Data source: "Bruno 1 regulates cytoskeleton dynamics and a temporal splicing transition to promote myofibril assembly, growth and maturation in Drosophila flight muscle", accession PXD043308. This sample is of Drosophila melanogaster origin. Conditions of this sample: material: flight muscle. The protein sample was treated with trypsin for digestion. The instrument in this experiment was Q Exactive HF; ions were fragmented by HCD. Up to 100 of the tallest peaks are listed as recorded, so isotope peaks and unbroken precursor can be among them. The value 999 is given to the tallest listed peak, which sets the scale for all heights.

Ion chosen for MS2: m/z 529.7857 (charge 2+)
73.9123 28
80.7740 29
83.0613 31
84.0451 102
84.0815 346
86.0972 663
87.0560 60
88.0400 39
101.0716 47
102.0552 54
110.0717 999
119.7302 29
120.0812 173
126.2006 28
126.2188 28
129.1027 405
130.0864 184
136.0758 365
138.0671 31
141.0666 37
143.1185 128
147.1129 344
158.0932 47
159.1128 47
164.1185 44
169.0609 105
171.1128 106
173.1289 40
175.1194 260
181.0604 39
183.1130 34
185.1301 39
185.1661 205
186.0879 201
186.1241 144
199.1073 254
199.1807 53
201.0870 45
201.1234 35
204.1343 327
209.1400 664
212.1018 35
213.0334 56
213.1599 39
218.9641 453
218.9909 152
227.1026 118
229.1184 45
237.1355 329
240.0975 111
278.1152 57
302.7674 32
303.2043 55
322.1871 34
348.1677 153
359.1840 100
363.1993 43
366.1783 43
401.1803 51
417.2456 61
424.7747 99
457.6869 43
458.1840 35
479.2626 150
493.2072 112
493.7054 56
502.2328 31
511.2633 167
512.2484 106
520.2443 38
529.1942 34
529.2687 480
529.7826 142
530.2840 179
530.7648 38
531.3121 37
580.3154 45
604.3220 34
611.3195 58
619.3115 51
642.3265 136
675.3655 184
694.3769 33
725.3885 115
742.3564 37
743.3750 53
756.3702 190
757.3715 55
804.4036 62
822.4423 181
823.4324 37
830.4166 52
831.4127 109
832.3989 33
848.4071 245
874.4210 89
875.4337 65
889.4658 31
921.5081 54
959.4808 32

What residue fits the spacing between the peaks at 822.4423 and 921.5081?
Gap: 99.0658 | Match: valine (V) | Residue mass: 99.0684

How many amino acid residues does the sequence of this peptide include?
Its length is 9 residues.

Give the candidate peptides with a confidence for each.
HVELYNVGK, 99%

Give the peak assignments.
mz,ion
147.1129,y1
204.1343,y2
303.2043,y3
417.2456,y4
580.3154,y5
822.4423,y7
921.5081,y8
237.1355,b2
366.1783,b3
479.2626,b4
642.3265,b5
756.3702,b6
129.1027,y1-H2O
130.0864,y1-NH3
186.1241,y2-H2O
348.1677,b3-H2O
209.1400,a2
201.1234,int VE-CO
229.1184,int VE
278.1152,int YN
520.2443,int ELYN
84.0451,imm(E-H2O)
84.0815,imm(K-NH3)
86.0972,imm(L/I)
87.0560,imm(N)
102.0552,imm(E)
110.0717,imm(H)
136.0758,imm(Y)
757.3715,b6 M+1

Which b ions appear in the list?
b2, b3, b4, b5 and b6.

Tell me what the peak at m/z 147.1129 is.
m/z 147.1129 is y1: the last residue (K), charge 1+.

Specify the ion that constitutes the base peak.
The ion imm(H) accounts for m/z 110.0717: the immonium ion of histidine.

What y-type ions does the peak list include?
y1, y2, y3, y4, y5, y7 and y8.